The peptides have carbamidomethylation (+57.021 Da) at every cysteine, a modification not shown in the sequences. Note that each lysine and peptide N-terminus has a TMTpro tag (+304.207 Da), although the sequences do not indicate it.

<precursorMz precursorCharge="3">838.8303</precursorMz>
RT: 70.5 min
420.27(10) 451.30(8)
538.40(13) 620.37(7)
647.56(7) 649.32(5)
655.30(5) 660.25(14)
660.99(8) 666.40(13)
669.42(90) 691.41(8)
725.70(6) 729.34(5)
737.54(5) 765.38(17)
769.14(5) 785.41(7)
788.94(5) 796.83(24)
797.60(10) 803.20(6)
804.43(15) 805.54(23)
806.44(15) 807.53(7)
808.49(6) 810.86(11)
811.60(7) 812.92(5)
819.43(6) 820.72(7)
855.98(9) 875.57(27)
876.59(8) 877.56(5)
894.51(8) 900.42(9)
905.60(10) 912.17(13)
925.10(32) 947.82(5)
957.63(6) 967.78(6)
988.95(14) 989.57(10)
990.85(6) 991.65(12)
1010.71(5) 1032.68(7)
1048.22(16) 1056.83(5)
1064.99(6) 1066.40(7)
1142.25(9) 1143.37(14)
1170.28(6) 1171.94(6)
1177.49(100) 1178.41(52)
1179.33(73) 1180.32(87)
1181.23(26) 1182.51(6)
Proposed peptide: DLSAITKPWEVQSK
Match probability: 99%
Competing matches: nothing close
Elemental formula: C96[13C]21H191N21[15N]6O32; Precursor error: +0.6 ppm; Matched intensity: 52%; Bonds covered: 12 of 13; Protein's organism: Homo sapiens; Neutral mass: 2513.469 Da; Order not shown by the fragments: P8-W9
Labelled peaks: 420.27 -> b1, 451.30 -> y1, 538.40 -> y2, 620.37 -> b3, 649.32 -> y3-17, 666.40 -> y3, 669.42 -> b7^2+, 691.41 -> b4, 765.38 -> y4, 804.43 -> b5, 805.54 -> y8^2+, 810.86 -> b9^2+, 855.98 -> y9^2+, 875.57 -> b10^2+, 894.51 -> y5, 905.60 -> b6, 925.10 -> b11^2+, 988.95 -> b12^2+, 991.65 -> y12^2+, 1032.68 -> b13^2+, 1048.22 -> y13^2+, 1177.49 -> y7, 1178.41 -> y7 isotope

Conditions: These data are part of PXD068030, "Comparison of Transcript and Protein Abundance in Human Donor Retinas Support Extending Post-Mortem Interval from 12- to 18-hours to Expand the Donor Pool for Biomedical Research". Sample organism: Homo sapiens. Sample details: material: retina (macular punch inferior to fovea); mixed in multiplex: post-mortem interval 12 h and 18 h, 7 donors; fraction: high pH fraction 35% acetonitrile. The sample was digested using trypsin. MS instrument: Orbitrap Eclipse | fragmentation: CID. Expect fragment mass errors of up to 0.5 m/z.